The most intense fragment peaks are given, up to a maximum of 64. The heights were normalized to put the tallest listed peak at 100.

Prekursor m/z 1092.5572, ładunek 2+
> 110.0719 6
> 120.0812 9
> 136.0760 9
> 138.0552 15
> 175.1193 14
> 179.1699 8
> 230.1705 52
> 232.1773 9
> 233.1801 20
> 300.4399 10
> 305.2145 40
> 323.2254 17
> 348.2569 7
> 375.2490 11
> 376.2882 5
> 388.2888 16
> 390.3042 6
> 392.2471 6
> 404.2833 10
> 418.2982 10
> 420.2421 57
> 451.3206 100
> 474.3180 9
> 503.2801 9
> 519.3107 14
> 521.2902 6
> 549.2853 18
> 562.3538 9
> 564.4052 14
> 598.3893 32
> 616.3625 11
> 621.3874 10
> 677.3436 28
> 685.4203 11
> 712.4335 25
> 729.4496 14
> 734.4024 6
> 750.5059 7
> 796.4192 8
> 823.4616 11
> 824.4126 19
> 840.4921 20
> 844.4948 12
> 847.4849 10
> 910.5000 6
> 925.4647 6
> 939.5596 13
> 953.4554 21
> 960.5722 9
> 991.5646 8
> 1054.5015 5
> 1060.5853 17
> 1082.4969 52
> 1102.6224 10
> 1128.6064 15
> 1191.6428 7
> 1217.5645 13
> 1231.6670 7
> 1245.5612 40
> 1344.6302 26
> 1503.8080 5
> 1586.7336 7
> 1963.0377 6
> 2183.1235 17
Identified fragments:
120.0812 → immonium F
136.0760 → immonium Y
305.2145 → tag ion
392.2471 → a1
420.2421 → b1
451.3206 → y1
521.2902 → a2
549.2853 → b2
598.3893 → y2
677.3436 → b3
712.4335 → y3
796.4192 → a4
823.4616 → y4-NH3
824.4126 → b4
840.4921 → y4
925.4647 → a5
939.5596 → y5
953.4554 → b5
1054.5015 → a6
1082.4969 → b6
1102.6224 → y6
1217.5645 → a7
1231.6670 → y7
1245.5612 → b7
1344.6302 → b8
1586.7336 → b10
Best candidate: (+304.21)-DEQFEEYVQNFK(+304.21)
How sure: 0.99
Modifications: a TMTpro tag on the N-terminus and a TMTpro tag on K12
Elemental formula: C87[13C]14H148N18[15N]4O31
Calculated mass: 2183.1032 Da
Intensity explained: 57%
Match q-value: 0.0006
Taxon: Homo sapiens
Measured neutral mass: 2183.100 Da
Residues the ladder does not order: none

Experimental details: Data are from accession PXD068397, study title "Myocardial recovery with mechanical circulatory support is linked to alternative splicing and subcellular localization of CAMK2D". Organism of origin: Homo sapiens. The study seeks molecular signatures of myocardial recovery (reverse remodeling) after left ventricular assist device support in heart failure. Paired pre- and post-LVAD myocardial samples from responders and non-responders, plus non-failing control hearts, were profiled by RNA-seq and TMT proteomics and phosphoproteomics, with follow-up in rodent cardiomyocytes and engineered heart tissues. Cleavage enzyme: trypsin. MS used: Q Exactive HF-X. Processing: isotope clusters collapsed and converted to charge 1; other peaks left as measured.